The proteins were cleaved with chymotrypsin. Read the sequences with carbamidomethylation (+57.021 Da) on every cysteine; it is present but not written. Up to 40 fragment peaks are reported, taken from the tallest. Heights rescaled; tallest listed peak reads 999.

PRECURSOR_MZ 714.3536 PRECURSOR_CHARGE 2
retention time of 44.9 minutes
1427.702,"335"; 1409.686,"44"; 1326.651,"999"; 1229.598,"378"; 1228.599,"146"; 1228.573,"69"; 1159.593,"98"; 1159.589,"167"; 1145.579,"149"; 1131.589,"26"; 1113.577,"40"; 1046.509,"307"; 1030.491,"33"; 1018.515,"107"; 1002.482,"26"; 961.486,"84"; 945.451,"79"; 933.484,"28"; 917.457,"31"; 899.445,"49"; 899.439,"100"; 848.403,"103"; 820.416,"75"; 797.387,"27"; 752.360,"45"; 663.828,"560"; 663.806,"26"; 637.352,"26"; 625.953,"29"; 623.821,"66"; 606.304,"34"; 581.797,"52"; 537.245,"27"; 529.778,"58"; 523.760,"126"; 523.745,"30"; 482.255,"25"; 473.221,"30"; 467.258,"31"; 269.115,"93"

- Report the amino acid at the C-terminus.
  Y, tyrosine.

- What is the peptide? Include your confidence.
    TPPANRDFFLSY, probability 99%

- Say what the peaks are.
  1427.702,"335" precursor; 1409.686,"44" unassigned; 1326.651,"999" y11; 1229.598,"378" y10; 1228.599,"146" b11-H2O; 1228.573,"69" unassigned; 1159.593,"98" unassigned; 1159.589,"167" b10; 1145.579,"149" unassigned; 1131.589,"26" unassigned; 1113.577,"40" unassigned; 1046.509,"307" b9; 1030.491,"33" unassigned; 1018.515,"107" a9; 1002.482,"26" unassigned; 961.486,"84" unassigned; 945.451,"79" unassigned; 933.484,"28" unassigned; 917.457,"31" unassigned; 899.445,"49" unassigned; 899.439,"100" b8; 848.403,"103" unassigned; 820.416,"75" unassigned; 797.387,"27" unassigned; 752.360,"45" b7; 663.828,"560" y11(2+); 663.806,"26" unassigned; 637.352,"26" b6; 625.953,"29" unassigned; 623.821,"66" b11(2+); 606.304,"34" y10-H2O(2+); 581.797,"52" unassigned; 537.245,"27" unassigned; 529.778,"58" unassigned; 523.760,"126" b9(2+); 523.745,"30" unassigned; 482.255,"25" unassigned; 473.221,"30" unassigned; 467.258,"31" unassigned; 269.115,"93" y2

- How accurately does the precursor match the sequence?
  The m/z should be 714.3513 in theory, so the error is +3.2 ppm.

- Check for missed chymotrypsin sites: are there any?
  3, namely after F8, F9 and L10.

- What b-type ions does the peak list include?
  b6, b7, b8, b9, b10 and b11.